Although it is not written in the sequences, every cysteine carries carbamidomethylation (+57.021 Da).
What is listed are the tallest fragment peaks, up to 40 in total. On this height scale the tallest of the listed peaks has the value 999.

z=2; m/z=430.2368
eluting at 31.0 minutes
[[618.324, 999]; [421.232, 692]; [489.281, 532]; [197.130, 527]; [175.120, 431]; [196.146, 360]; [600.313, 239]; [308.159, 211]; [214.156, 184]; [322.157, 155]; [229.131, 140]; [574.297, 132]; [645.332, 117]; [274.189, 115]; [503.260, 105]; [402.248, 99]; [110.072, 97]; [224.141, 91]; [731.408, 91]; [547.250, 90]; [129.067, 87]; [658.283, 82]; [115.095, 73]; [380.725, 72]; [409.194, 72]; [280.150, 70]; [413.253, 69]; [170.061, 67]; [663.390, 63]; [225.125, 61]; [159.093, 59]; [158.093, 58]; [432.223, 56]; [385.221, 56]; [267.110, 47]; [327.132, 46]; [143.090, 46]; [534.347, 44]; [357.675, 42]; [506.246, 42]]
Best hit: QIESQVR
Conf.: high
Mods: none
Formula: C35H62N12O13
Monoisotopic mass: 858.4559 Da
Bonds covered: 6 of 6
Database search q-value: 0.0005
Species: Rhizobium etli
Order taken from the database: none
Fragment ions:
[[618.324, 999] [y5]; [421.232, 692] [parent-18^2]; [489.281, 532] [y4]; [197.130, 527] [n/a]; [175.120, 431] [y1]; [196.146, 360] [n/a]; [600.313, 239] [y5-18]; [308.159, 211] [n/a]; [214.156, 184] [a2]; [322.157, 155] [n/a]; [229.131, 140] [n/a]; [574.297, 132] [n/a]; [645.332, 117] [n/a]; [274.189, 115] [y2]; [503.260, 105] [n/a]; [402.248, 99] [y3]; [110.072, 97] [n/a]; [224.141, 91] [b2-18]; [731.408, 91] [y6]; [547.250, 90] [n/a]; [129.067, 87] [n/a]; [658.283, 82] [n/a]; [115.095, 73] [n/a]; [380.725, 72] [n/a]; [409.194, 72] [n/a]; [280.150, 70] [n/a]; [413.253, 69] [n/a]; [170.061, 67] [n/a]; [663.390, 63] [n/a]; [225.125, 61] [b2-17]; [159.093, 59] [n/a]; [158.093, 58] [y1-17]; [432.223, 56] [n/a]; [385.221, 56] [y3-17]; [267.110, 47] [n/a]; [327.132, 46] [n/a]; [143.090, 46] [n/a]; [534.347, 44] [n/a]; [357.675, 42] [n/a]; [506.246, 42] [n/a]]

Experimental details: The sample originates from Rhizobium etli CFN 42. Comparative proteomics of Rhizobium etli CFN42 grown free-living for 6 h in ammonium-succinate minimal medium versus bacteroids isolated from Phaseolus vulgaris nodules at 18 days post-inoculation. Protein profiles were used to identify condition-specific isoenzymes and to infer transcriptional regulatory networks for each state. Recorded for this sample: strain: CFN42; material: bacteroids from root nodules; setting: symbiosis with Phaseolus vulgaris; time: 18 days post-inoculation. Protease for the digest: trypsin. Mass spectrometer: LTQ. Fragmentation method: HCD.